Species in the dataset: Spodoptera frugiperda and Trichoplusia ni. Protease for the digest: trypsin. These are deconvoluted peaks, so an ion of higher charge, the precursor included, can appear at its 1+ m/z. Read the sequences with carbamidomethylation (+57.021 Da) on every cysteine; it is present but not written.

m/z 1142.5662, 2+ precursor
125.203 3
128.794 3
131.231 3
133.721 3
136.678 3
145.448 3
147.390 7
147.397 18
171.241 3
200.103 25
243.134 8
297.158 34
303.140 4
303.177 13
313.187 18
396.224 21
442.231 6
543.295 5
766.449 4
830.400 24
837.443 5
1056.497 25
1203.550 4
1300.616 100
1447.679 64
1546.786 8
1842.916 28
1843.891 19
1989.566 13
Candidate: (carb)-GVLEPAQVFPFPEPLSDDQR
Chance of being right: 0.40
Lower-ranked matches: another sequence or form (0.60)
Peak annotations: 200.103: b(2), 243.134: internal LE, 297.158: internal PAQ, 303.177: y(2), 313.187: b(3), 396.224: internal PAQV, 442.231: b(4), 543.295: internal PAQVF, 830.400: y(7), 837.443: b(8), 1056.497: y(9), 1203.550: y(10), 1300.616: y(11), 1447.679: y(12), 1842.916: y(16)